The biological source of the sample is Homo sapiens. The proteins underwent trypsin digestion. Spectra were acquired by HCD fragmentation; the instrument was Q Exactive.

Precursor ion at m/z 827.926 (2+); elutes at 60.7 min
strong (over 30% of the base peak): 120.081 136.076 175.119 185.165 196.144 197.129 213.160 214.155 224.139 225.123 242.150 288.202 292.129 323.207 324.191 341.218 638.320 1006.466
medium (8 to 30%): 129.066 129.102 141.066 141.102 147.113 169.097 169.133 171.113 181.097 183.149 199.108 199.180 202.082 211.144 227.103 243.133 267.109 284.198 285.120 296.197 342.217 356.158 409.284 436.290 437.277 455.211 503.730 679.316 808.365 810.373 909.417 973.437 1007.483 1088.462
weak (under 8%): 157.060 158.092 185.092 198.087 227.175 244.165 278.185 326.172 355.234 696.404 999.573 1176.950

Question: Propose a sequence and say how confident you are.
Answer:
- QLVLIDYGDQYTAR: confident

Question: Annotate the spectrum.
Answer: y1 = 175.119 | y5 = 638.320 | y7 = 810.373 | y8 = 973.437 | y9 = 1088.462 | b2 = 242.150 | b3 = 341.218 | y1-NH3 = 158.092 | b2-H2O = 224.139 | b2-NH3 = 225.123 | b3-H2O = 323.207 | b3-NH3 = 324.191 | b4-H2O = 436.290 | b4-NH3 = 437.277 | a2 = 214.155 | internal LV-CO = 185.165 | internal LI-CO = 199.180 | internal LV = 213.160 | internal LI = 227.175 | internal QY = 292.129 | Imm-Y = 136.076

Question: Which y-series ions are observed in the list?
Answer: y1, y5, y7, y8 and y9.